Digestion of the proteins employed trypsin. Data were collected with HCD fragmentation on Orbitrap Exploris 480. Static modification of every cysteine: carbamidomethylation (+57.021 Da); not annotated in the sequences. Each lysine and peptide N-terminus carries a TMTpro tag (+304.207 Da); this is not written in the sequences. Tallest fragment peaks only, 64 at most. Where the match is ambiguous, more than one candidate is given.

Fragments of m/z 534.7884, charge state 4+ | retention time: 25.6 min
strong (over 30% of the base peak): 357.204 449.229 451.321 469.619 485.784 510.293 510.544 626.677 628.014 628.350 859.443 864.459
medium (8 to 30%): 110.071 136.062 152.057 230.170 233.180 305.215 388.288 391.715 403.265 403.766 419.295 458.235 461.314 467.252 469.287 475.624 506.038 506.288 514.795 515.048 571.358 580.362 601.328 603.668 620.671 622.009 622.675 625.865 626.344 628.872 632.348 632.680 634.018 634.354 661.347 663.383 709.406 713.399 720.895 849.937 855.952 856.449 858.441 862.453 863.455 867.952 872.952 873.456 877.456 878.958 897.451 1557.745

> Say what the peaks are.
451.321 -> y1, 580.362 -> y2, 709.406 -> y3, 571.358 -> y4(2+), 628.872 -> y5(2+), 461.314 -> b1, 713.399 -> b3, 357.204 -> b3(2+), 663.383 -> y6-98(2+), 720.895 -> y7-98(2+), 391.715 -> b4-98(2+), 897.451 -> b5-98, 449.229 -> b5-98(2+), 510.293 -> prec-98(4+), 110.071 -> imm(H), 305.215 -> cleaved tag, 510.544 -> prec-98(4+) iso1

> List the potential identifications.
RHDS[Phospho]DKEEK (confident, 99%)

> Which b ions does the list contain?
b1 and b3.